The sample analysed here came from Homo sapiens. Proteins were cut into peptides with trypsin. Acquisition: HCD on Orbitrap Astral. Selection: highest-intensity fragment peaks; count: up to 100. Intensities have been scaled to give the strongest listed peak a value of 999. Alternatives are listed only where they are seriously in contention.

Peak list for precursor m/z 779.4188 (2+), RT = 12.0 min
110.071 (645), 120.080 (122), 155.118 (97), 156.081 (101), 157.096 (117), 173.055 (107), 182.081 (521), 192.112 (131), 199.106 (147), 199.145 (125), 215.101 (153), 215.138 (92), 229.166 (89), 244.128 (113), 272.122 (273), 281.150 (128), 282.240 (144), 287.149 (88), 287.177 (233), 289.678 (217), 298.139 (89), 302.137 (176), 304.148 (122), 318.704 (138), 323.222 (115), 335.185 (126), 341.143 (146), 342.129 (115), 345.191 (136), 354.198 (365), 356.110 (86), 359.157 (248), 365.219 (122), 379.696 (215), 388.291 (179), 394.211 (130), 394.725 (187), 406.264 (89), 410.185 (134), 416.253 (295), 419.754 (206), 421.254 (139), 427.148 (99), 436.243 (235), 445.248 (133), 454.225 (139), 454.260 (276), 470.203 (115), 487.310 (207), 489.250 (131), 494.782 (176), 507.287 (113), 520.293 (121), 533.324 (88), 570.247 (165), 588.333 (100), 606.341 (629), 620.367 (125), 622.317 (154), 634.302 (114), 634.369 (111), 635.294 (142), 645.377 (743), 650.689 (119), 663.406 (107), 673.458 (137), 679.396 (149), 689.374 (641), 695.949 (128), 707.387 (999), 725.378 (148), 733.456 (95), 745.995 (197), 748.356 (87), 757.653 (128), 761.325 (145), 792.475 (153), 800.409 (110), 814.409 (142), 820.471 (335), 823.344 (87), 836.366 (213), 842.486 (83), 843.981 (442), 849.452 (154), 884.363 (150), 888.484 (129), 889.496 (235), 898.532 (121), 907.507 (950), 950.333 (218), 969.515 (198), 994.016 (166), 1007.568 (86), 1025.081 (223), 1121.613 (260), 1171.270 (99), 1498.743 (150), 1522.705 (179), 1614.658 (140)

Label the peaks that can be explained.
mz,ion
182.08,y1
281.15,y2
606.34,b3
707.39,b4
820.47,b5
907.51,b6
1121.61,b8
588.33,b3-H2O
689.37,b4-H2O
889.50,b6-H2O
679.40,a4
792.48,a5
272.12,int. VDG
302.14,int. SVD
359.16,int. SVDG

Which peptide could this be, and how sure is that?
[TMTpro]-DSVTISVDGVVY
Confidence in the match: almost certain

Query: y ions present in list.
y1 and y2.

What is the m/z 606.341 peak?
m/z 606.341 corresponds to b3, i.e. the first 3 residues (DSV), charge 1+.